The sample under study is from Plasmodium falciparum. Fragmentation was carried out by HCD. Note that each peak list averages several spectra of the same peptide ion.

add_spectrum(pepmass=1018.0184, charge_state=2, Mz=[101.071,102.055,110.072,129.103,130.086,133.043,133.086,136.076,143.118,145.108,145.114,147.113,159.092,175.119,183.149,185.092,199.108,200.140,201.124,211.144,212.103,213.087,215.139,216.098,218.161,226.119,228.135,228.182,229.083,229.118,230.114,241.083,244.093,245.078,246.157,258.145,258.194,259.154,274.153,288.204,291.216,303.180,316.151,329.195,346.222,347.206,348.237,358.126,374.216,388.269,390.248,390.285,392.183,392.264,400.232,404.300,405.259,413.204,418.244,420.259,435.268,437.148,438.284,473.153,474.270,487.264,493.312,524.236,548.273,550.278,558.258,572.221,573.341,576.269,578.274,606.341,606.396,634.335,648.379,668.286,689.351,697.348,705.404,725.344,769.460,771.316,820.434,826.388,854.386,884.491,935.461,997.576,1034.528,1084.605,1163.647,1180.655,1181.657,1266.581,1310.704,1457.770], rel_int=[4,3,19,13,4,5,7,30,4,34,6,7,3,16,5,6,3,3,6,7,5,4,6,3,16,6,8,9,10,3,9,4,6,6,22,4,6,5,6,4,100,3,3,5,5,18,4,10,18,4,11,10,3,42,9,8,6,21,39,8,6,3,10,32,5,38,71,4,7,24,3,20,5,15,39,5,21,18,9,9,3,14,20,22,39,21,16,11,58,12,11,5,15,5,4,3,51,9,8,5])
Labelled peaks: 102.055 [Imm-E] | 133.043 [Imm-C(cam)] | 136.076 [Imm-Y] | 145.108 [intact tag] | 185.092 [internal PS] | 201.124 [internal SL] | 215.139 [internal IT] | 218.161 [a1] | 229.118 [internal LD] | 246.157 [b1] | 291.216 [y1] | 316.151 [internal SLD] | 329.195 [b2-H2O] | 347.206 [b2] | 390.248 [a3] | 392.183 [internal LDY] | 392.264 [y2] | 400.232 [b3-H2O] | 413.204 [internal PSLD] | 418.244 [b3] | 437.148 [internal C(cam)FE] | 493.312 [y3] | 550.278 [a4] | 576.269 [internal PSLDY] | 578.274 [b4] | 606.396 [y4] | 689.351 [internal PSLDYI] | 697.348 [a5] | 725.344 [b5] | 769.460 [y5] | 826.388 [a6] | 854.386 [b6] | 884.491 [y6] | 997.576 [y7] | 1084.605 [y8] | 1163.647 [y9-H2O] | 1181.657 [y9] | 1266.581 [b10] | 1310.704 [y10] | 1457.770 [y11]
Peptide matches:
* (itraq4)-TTAC(cam)FEPSLDYITTK(itraq4), 99%
PTMs: an iTRAQ 4-plex tag on the N-terminus, carbamidomethylation on C4 and an iTRAQ 4-plex tag on K15
Formula: C85[13C]6H143N19[15N]2O29S
Order taken from the database: none